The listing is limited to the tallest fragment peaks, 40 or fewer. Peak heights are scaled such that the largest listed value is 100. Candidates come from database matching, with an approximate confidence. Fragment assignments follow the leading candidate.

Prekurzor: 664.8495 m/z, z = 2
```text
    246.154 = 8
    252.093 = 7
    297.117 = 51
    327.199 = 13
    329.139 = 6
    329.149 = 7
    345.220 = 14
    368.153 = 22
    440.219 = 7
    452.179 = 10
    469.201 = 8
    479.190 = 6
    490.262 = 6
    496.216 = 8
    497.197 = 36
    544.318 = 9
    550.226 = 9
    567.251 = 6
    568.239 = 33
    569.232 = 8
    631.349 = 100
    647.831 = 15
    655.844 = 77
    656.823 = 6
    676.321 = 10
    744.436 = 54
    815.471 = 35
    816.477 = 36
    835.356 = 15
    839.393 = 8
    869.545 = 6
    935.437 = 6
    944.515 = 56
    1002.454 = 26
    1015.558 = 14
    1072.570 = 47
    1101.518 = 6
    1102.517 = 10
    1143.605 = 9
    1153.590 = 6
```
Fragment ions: no assignments
Ranked matches: no confident match
Neutral mass: 1327.684 Da

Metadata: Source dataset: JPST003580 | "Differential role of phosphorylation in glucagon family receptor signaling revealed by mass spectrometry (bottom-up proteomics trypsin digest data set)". Material from Homo sapiens was analysed. Conditions of this sample: strain: FreeStyle 293-F; material: cells; treatment: biotinylated GCGR agonist; dose: 1 µM; time: 10 min. The proteins were cleaved with trypsin.